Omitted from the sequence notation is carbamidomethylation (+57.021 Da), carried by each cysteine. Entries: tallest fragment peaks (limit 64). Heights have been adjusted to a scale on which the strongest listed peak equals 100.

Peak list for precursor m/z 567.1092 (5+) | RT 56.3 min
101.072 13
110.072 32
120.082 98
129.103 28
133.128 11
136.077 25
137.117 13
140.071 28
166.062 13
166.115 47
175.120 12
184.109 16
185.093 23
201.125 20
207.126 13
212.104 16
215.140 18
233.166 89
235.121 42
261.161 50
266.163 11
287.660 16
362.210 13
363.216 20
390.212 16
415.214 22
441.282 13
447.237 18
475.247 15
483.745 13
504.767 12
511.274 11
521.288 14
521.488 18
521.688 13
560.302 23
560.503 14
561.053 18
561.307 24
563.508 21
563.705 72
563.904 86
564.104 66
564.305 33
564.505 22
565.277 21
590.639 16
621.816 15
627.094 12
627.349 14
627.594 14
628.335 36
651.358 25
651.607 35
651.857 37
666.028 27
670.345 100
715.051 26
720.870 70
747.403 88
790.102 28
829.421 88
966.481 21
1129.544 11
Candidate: QTPHKPFLLFRDETLTYAQVDRR
ID confidence: 0.90
Bonds covered: 11 of 22 | Taxon: Homo sapiens | Neutral mass: 2830.510 Da | Residues the ladder does not order: Q1-T2, P3-H4, F10-T14, T16-D21
Peak labels:
101.072 13 a1
110.072 32 immonium H
120.082 98 immonium F
129.103 28 ?
133.128 11 ?
136.077 25 immonium Y
137.117 13 ?
140.071 28 ?
166.062 13 ?
166.115 47 y2^2
175.120 12 y1
184.109 16 ?
185.093 23 ?
201.125 20 ?
207.126 13 ?
212.104 16 b2-H2O
215.140 18 ?
233.166 89 ?
235.121 42 ?
261.161 50 ?
266.163 11 ?
287.660 16 b5-H2O^2
362.210 13 ?
363.216 20 PHK internal
390.212 16 ?
415.214 22 ?
441.282 13 ?
447.237 18 ?
475.247 15 ?
483.745 13 ?
504.767 12 y8^2
511.274 11 ?
521.288 14 y21^5
521.488 18 y21^5 isotope
521.688 13 y21^5 2nd isotope
560.302 23 ?
560.503 14 ?
561.053 18 ?
561.307 24 y9^2
563.508 21 precursor-H2O^5
563.705 72 precursor-NH3^5
563.904 86 precursor-NH3^5 isotope
564.104 66 precursor-NH3^5 2nd isotope
564.305 33 precursor-NH3^5 3rd isotope
564.505 22 ?
565.277 21 ?
590.639 16 y14^3
621.816 15 ?
627.094 12 ?
627.349 14 ?
627.594 14 ?
628.335 36 y15^3
651.358 25 ?
651.607 35 ?
651.857 37 ?
666.028 27 y16^3
670.345 100 ?
715.051 26 y17^3
720.870 70 ?
747.403 88 y18^3
790.102 28 y19^3
829.421 88 ?
966.481 21 ?
1129.544 11 ?
Probably mixed in: FLTPIYHPNIDSAGR, 3+, precursor 567.63. Ions: b2 261.161, b3 362.210, y4 390.212, y8 829.421, y9 966.481, y10 1129.544

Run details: The sample under study is from Homo sapiens. Sample conditions: extract: whole proteome; method: triplex SILAC (light/medium/heavy), basic reversed-phase fractionation, Q Exactive; silac mix: light DMSO, medium lenalidomide 1 uM, heavy lenalidomide 10 uM; fraction: 21. The proteins had been digested by trypsin. The experiment used HCD for fragmentation.